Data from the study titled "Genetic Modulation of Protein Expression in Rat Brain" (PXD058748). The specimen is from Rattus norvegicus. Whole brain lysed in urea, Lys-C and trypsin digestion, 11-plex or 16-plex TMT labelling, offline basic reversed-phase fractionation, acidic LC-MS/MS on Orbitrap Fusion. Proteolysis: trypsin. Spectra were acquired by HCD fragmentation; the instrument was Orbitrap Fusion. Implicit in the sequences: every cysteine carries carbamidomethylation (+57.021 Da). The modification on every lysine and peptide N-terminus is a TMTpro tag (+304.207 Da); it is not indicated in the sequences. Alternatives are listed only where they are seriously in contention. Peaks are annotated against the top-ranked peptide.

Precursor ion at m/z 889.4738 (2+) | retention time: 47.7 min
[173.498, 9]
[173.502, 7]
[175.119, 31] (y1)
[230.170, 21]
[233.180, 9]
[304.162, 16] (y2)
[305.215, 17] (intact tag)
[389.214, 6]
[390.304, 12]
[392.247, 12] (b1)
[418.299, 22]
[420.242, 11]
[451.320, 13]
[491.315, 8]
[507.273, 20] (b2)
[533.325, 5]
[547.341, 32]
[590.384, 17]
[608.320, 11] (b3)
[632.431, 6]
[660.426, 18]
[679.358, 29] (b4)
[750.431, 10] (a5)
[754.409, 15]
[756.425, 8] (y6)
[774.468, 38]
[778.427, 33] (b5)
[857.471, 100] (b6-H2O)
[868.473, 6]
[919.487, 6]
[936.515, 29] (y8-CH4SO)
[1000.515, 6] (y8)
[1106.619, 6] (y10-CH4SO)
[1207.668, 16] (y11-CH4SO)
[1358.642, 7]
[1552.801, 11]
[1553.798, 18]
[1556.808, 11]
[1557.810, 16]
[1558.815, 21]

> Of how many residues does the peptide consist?
It contains 13 residues.

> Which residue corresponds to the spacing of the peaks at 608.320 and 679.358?
The observed gap, 71.038, agrees with the residue mass of alanine (A), 71.037.

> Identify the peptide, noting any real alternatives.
{"SDTAVPM(ox)PLLEER": "99%"}